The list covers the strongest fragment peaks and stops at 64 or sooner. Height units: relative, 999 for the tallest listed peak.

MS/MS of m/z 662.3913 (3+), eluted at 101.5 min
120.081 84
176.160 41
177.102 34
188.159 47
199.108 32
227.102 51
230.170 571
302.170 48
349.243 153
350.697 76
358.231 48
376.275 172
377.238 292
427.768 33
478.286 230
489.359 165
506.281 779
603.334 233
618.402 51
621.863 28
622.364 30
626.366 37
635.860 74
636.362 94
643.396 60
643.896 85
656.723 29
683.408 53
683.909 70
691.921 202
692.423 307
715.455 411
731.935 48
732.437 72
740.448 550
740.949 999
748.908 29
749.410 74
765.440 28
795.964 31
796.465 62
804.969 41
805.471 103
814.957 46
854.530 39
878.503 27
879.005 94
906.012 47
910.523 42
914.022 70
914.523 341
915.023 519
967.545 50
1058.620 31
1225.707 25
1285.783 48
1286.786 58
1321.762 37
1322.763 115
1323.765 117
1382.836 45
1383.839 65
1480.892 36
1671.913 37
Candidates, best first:
- (+229.16)-FEPPPLGFRPEIK(+229.16) (confidence 99%)
Mods: a TMT 6/10/11-plex tag on the N-terminus and a TMT 6/10/11-plex tag on K13
Molecular formula: C90[13C]8H151N19[15N]2O22
Calculated mass: 1984.1552 Da
Error: -1.6 ppm
Share of listed intensity explained: 63%
Bond coverage: 10 of 12
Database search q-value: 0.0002
Order taken from the database: P5-L6, F8-R9
Labelled peaks:
120.081 84 F immonium
176.160 41 unknown
177.102 34 unknown
188.159 47 unknown
199.108 32 EP-CO internal
227.102 51 EP internal
230.170 571 cleaved tag
302.170 48 unknown
349.243 153 a_1
350.697 76 unknown
358.231 48 y_4 2+
376.275 172 y_1
377.238 292 b_1
427.768 33 y_5-NH3 2+
478.286 230 a_2
489.359 165 y_2
506.281 779 b_2
603.334 233 b_3
618.402 51 y_3
621.863 28 unknown
622.364 30 unknown
626.366 37 unknown
635.860 74 b_9 2+
636.362 94 b_9 2+ M+1
643.396 60 y_9 2+
643.896 85 y_9 2+ M+1
656.723 29 unknown
683.408 53 y_10-NH3 2+
683.909 70 y_10-NH3 2+ M+1
691.921 202 y_10 2+
692.423 307 y_10 2+ M+1
715.455 411 y_4
731.935 48 y_11-NH3 2+
732.437 72 y_11-NH3 2+ M+1
740.448 550 y_11 2+
740.949 999 unknown
748.908 29 b_11 2+
749.410 74 unknown
765.440 28 unknown
795.964 31 y_12-H2O 2+
796.465 62 unknown
804.969 41 y_12 2+
805.471 103 unknown
814.957 46 unknown
854.530 39 y_5-NH3
878.503 27 unknown
879.005 94 unknown
906.012 47 unknown
910.523 42 b_6
914.022 70 unknown
914.523 341 unknown
915.023 519 unknown
967.545 50 b_7
1058.620 31 y_7-NH3
1225.707 25 unknown
1285.783 48 y_9
1286.786 58 y_9 M+1
1321.762 37 unknown
1322.763 115 unknown
1323.765 117 unknown
1382.836 45 y_10
1383.839 65 y_10 M+1
1480.892 36 unknown
1671.913 37 unknown

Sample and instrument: Species: Drosophila melanogaster. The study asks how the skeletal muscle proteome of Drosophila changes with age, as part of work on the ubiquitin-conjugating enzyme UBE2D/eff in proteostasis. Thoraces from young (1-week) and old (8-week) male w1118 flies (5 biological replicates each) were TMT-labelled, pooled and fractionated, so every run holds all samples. Recorded for this sample: run type: fraction series; strain: w1118; material: thorax (skeletal muscle), male; mixed conditions: age 1 week and 8 weeks; fraction: 2. Proteins were proteolysed with trypsin. The mass spectrometer used was Orbitrap Fusion, with HCD as the fragmentation method.